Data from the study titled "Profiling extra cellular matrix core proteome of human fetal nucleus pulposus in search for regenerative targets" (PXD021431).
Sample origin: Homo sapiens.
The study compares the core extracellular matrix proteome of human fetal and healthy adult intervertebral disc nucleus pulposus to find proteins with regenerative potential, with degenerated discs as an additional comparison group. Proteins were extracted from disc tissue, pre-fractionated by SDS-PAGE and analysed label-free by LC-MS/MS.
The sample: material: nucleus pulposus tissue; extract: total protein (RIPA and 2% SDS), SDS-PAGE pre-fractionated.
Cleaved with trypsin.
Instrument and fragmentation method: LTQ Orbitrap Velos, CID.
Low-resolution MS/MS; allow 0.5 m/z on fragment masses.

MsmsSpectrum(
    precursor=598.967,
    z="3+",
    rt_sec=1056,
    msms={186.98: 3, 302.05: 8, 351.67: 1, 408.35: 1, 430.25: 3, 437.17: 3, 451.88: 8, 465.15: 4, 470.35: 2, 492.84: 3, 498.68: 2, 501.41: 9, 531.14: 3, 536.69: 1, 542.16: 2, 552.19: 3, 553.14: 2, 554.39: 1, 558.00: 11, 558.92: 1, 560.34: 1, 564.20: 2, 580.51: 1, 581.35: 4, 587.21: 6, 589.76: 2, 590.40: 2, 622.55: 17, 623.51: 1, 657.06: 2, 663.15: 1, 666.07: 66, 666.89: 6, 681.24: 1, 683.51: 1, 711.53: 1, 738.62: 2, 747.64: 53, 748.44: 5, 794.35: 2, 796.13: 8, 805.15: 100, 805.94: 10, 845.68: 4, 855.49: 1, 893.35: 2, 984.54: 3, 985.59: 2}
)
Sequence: DADYSELVSIGSKPSAR - 99%
Formula: C76H123N21O29; Calculated monoisotopic mass: 1793.8796 Da; Bonds covered: 8 of 16; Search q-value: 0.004; Protein match: Collagen alpha-1(XIV) chain (COL14A1, Q05707); Position in protein: 1171-1187; Precursor neutral mass: 1793.879 Da; Termini: one end was not made by the enzyme
Peak identities:
430.25	y4
451.88	y9²⁺
501.41	y10²⁺
558.00	y11²⁺
622.55	y12²⁺
666.07	y13²⁺
747.64	y14²⁺
498.68	y14³⁺
805.15	y15²⁺
186.98	b2
302.05	b3
465.15	b4
552.19	b5
893.35	b8
984.54	y10-NH3
796.13	y15-H2O²⁺
437.17	a4
985.59	y10-NH3 isotope